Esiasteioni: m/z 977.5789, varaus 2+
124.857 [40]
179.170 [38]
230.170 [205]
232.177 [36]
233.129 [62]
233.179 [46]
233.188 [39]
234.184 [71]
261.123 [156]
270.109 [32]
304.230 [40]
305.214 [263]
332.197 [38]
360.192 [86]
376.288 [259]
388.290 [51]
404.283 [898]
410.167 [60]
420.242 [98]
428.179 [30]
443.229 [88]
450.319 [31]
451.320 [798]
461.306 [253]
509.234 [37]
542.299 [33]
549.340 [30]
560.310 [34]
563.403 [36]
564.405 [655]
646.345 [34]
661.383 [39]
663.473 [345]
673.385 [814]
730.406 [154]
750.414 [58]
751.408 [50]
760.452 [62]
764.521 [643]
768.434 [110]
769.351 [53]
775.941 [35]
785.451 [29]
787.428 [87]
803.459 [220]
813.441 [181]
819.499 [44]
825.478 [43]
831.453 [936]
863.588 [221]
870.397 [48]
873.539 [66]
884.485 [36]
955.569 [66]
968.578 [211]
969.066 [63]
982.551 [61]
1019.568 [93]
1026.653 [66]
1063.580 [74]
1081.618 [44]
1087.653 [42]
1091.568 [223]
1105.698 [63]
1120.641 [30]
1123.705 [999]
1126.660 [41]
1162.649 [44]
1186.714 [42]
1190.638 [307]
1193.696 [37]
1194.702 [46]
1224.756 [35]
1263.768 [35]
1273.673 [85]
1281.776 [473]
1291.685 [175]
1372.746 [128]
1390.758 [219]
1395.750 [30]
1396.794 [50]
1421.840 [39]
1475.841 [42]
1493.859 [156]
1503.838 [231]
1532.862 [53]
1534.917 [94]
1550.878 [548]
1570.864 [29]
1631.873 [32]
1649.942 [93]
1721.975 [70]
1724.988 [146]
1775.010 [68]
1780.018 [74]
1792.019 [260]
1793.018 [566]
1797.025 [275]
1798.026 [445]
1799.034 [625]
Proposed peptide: [+304.2071]-VGPDGTPYVTVLK[+304.2071]
How sure: confident
Other contenders: nothing close
Molecular formula: C78[13C]14H150N16[15N]4O25
Error: +0.0 ppm
Share of listed intensity explained: 69%
Residues whose order the peaks leave open: none
Identified fragments:
y1 451.320
y2 564.405
y3 663.473
y4 764.521
y5 863.588
y6 1026.653
y7 1123.705
y8 1224.756
y9 1281.776
y10 1396.794
y11 1493.859
y12 1550.878
y12^2 775.941
b1 404.283
b2 461.306
b4 673.385
b5 730.406
b6 831.453
b8 1091.568
b9 1190.638
b10 1291.685
b11 1390.758
b12 1503.838
y7-H2O 1105.698
y9-H2O 1263.768
y11-H2O 1475.841
y12-H2O 1532.862
b6-H2O 813.441
b10-H2O 1273.673
b11-H2O 1372.746
a1 376.288
a6 803.459
a8 1063.580
a9 1162.649
precursor-H2O^2 968.578
precursor-NH3^2 969.066
int PY-CO 233.129
int PY 261.123
int GPD 270.109
int PYV 360.192
int PYVTV 560.310
intact tag 305.214

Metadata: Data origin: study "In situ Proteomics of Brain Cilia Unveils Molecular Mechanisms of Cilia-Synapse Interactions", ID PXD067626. The sample is from Mus musculus. Proteins were cut into peptides with trypsin. Fragmentation: HCD.